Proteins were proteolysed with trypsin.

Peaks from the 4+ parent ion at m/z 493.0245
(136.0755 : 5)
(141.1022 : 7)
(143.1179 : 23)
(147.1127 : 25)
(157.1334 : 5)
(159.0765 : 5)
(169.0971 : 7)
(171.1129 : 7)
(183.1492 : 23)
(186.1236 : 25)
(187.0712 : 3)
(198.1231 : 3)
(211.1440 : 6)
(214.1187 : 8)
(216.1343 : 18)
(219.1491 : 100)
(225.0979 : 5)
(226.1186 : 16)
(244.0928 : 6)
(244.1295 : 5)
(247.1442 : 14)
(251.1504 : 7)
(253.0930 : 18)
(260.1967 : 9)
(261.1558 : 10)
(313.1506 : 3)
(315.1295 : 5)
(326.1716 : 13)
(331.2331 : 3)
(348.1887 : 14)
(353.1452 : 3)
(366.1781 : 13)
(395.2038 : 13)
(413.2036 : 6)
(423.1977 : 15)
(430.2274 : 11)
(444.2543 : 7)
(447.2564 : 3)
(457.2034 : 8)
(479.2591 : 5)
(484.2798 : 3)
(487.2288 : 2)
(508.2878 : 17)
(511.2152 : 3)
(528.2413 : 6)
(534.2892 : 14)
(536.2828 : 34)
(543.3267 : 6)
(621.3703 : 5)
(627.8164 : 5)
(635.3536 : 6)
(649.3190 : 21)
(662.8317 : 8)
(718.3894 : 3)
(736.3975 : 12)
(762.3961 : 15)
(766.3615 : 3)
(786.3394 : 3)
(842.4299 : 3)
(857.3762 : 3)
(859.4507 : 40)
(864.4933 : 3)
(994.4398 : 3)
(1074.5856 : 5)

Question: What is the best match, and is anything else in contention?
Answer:
1. FVGIDHLISKPLDSVSNK	99%

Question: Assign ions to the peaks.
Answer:
* 219.1491 = a2
* 859.4507 = y8
* 147.1127 = y1
* 143.1179 = int(GI-CO)
* 183.1492 = int(PL-CO)
* 649.3190 = y6
* 216.1343 = int(SK)
* 253.0930 = int(DH)
* 508.2878 = b14^3
* 423.1977 = int(GIDH)
* 762.3961 = y7
* 534.2892 = y5
* 247.1442 = b2
* 348.1887 = y3
* 326.1716 = b6-H2O^2
* 366.1781 = int(IDH)
* 430.2274 = y8^2
* 261.1558 = y2
* 251.1504 = int(HL)
* 171.1129 = int(GI)
* 211.1440 = int(PL)
* 413.2036 = int(PLDS)
* 225.0979 = int(DH-CO)
* 1074.5856 = y10
* 479.2591 = int(IDHL)
* 244.1295 = y2-NH3
* 198.1231 = int(SK-H2O)
* 842.4299 = y8-NH3
* 447.2564 = y4

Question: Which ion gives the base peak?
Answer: The peak at m/z 219.1491 is a2: the first 2 residues (FV), charge 1+, minus CO.

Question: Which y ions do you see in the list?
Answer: y1, y2, y3, y4, y5, y6, y7, y8 and y10.

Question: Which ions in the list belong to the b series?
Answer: b2 and b14.